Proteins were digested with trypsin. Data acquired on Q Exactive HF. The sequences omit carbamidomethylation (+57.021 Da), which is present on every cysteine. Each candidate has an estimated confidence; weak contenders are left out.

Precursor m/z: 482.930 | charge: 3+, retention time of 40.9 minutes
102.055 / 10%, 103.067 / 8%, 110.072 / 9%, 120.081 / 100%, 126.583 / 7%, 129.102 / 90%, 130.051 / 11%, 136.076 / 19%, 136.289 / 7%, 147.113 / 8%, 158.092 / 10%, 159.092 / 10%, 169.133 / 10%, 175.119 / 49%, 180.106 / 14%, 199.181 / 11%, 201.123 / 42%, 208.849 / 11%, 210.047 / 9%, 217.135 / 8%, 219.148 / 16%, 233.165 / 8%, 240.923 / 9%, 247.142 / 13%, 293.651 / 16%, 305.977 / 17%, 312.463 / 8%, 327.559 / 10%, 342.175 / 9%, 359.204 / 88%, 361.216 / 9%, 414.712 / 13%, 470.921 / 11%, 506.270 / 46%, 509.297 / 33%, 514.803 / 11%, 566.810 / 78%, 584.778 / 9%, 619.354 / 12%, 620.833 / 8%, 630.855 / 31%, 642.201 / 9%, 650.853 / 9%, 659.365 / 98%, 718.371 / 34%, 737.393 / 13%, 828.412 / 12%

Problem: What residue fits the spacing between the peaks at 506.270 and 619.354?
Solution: The gap comes to 113.084. The residue that fits is leucine or isoleucine (L/I), residue mass 113.084.

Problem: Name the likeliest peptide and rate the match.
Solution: [Acetyl]-SGKDRIEIFPSR - 99%

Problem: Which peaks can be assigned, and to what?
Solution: 175.119 = y1, 359.204 = y3, 180.106 = y3^2, 506.270 = y4, 619.354 = y5, 509.297 = y8^2, 566.810 = y9^2, 630.855 = y10^2, 659.365 = y11^2, 130.051 = b1, 293.651 = b5^2, 828.412 = b7, 414.712 = b7^2, 158.092 = y1-NH3, 342.175 = y3-NH3, 650.853 = y11-NH3^2, 102.055 = a1, 120.081 = imm. F

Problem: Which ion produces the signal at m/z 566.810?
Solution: The annotation at m/z 566.810 is y9^2, which stands for the last 9 residues (DRIEIFPSR), charge 2+.

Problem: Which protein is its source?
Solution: V-type proton ATPase subunit D (ATP6V1D, Q9Y5K8), residues 2 to 13.

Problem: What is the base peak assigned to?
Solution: The signal at m/z 120.081 corresponds to imm. F, namely the immonium ion of phenylalanine.